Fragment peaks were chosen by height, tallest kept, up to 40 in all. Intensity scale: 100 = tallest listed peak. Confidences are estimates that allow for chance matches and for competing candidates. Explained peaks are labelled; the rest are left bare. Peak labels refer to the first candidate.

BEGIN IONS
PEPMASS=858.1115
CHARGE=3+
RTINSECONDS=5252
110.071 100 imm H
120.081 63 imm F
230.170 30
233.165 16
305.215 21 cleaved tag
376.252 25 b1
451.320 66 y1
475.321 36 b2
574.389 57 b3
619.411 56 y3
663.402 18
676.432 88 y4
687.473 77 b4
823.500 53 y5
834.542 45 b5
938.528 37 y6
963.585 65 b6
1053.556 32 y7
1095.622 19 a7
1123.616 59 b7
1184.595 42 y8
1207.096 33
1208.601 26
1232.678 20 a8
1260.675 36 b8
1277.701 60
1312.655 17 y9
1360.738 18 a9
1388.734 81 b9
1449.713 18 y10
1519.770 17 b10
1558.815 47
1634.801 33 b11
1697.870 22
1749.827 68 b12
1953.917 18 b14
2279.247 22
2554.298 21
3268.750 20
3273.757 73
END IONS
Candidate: [TMTpro]-AVVLFEC[Carbamidomethyl]HQMDDFGPAK[TMTpro]
Conf.: very strong
Modified residues: a TMTpro tag on the N-terminus, carbamidomethylation on C7 and a TMTpro tag on K17; Molecular formula: C103[13C]14H180N24[15N]4O32S2; Share of listed intensity explained: 77%; Bonds covered: 15 of 16; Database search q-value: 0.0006; From protein: SBF1/SBF2 domain-containing protein (6430548M08Rikl, A6IZL7); Location: 163-179; Order taken from the database: P15-A16

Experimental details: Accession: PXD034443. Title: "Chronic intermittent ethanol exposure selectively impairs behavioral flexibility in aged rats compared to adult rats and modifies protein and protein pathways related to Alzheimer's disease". This one is from Rattus norvegicus. Experimental condition: material: hippocampus; time: young adult (8 weeks old at start); tmt mix: ethanol gavage and water gavage rats; fraction: 5. For digestion, trypsin was used. Instrument | Q Exactive HF.